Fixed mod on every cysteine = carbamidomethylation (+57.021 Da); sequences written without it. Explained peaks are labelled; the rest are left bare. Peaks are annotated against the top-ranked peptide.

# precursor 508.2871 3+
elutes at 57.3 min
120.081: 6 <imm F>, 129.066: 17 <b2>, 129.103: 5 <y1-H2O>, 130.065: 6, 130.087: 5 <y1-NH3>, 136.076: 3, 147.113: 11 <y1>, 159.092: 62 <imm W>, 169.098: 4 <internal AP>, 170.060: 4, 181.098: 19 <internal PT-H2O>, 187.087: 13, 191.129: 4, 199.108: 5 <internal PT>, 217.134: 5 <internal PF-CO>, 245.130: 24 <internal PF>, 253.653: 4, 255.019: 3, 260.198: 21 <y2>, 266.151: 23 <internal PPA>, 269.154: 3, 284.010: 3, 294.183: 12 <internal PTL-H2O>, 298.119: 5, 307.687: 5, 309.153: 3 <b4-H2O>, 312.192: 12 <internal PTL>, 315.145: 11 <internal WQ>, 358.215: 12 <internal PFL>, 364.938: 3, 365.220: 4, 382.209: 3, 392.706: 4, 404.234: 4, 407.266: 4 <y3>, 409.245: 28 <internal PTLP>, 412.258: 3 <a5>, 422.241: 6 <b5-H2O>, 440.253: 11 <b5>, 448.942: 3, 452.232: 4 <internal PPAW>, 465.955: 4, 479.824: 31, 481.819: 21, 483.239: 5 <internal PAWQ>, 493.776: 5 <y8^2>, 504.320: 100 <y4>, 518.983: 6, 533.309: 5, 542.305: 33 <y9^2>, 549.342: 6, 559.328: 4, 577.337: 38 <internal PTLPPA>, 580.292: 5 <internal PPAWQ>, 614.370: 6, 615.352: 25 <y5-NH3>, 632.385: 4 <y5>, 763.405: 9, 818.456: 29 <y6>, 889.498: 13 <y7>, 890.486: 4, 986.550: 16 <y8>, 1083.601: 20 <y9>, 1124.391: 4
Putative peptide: GAPTLPPAWQPFLK, firm, 99%
Formula: C75H111N17O17; Theoretical neutral mass: 1521.8344 Da; Share of listed intensity explained: 78%; Bonds covered: 10 of 13; Organism: Homo sapiens

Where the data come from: The sample material stems from Homo sapiens. Protein digestion was performed with trypsin. Fragmentation type: HCD.